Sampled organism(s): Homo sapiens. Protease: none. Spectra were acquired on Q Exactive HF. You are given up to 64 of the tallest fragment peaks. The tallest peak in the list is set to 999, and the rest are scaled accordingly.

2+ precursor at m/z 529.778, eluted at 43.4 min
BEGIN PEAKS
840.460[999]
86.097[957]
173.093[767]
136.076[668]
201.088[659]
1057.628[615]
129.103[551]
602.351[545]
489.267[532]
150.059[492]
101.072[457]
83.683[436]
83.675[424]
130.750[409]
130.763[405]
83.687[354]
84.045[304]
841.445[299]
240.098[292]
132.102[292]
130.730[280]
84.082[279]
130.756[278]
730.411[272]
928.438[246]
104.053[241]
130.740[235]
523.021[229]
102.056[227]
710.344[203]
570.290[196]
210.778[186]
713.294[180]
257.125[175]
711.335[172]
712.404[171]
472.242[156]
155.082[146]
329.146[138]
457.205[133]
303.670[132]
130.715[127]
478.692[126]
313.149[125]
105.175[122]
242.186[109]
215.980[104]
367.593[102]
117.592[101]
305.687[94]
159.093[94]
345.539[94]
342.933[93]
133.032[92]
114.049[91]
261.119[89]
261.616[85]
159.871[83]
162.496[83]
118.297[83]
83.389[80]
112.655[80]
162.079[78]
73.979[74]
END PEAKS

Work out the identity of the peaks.
  132.102 y1 +L
  489.267 y4 +KDN
  602.351 y5 +I
  730.411 y6 +Q
  201.088 b2 +AE
  329.146 b3 +Q
  457.205 b4 +Q
  570.290 b5 +I
  472.242 y4-NH3
  712.404 y6-H2O
  840.460 y7-H2O
  841.445 y7-NH3
  173.093 a2
  84.045 E-H2O immonium
  84.082 K-NH3 immonium
  86.097 L/I immonium
  101.072 Q immonium
  102.056 E immonium

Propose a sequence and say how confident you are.
AEQQIKDNL [99%]

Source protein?
Nuclear receptor coactivator 4 (NCOA4, Q13772), residues 37 to 45.

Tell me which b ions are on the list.
b2, b3, b4 and b5.